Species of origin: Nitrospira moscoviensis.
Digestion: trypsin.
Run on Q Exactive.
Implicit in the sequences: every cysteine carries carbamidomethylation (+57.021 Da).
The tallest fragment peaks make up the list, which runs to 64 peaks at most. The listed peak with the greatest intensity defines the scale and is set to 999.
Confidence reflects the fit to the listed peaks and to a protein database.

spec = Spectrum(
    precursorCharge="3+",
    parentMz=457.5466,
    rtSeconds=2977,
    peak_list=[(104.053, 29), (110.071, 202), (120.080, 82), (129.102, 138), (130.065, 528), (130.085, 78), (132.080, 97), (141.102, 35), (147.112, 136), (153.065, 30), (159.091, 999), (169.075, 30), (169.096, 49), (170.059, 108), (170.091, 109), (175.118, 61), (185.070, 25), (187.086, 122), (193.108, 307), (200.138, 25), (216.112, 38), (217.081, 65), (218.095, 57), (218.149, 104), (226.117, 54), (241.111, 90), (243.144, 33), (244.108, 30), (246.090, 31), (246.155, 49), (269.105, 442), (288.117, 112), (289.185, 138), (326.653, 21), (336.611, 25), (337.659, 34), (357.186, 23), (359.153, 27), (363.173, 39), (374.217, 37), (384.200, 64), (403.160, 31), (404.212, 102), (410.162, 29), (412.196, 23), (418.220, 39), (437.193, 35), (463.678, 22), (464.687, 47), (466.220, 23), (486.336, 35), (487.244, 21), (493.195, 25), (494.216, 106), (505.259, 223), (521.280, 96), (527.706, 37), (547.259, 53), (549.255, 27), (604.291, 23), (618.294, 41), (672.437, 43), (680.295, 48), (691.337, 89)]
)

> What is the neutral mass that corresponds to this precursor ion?
By the relation M = (m/z − 1.00728) × 3, M is 1369.618 Da.

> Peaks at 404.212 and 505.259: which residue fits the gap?
Measured gap 101.047 versus residue mass 101.048: a match to threonine (T).

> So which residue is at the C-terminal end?
K = lysine.

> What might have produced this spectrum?
HMPAGWWTDAAK [0.99]

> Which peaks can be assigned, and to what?
159.091 -> imm. W, 269.105 -> b2, 505.259 -> y5, 110.071 -> imm. H, 129.102 -> y1-H2O, 289.185 -> y3, 147.112 -> y1, 288.117 -> int. TDA, 494.216 -> b5, 218.149 -> y2, 404.212 -> y4, 241.111 -> a2, 691.337 -> y6, 130.085 -> y1-NH3, 217.081 -> int. TD, 226.117 -> int. PAG, 169.096 -> int. PA, 680.295 -> b6, 216.112 -> int. GW-CO, 437.193 -> b4, 141.102 -> int. PA-CO, 337.659 -> y6-NH3^2, 403.160 -> int. WTD, 244.108 -> int. GW, 104.053 -> imm. M, 359.153 -> int. TDAA, 200.138 -> y2-H2O, 466.220 -> a5, 412.196 -> int. PAGW, 487.244 -> y5-H2O

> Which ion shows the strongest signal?
m/z 159.091 is due to imm. W, that is, the immonium ion of tryptophan.

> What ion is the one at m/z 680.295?
m/z 680.295 = b6; the first 6 residues (HMPAGW), charge 1+.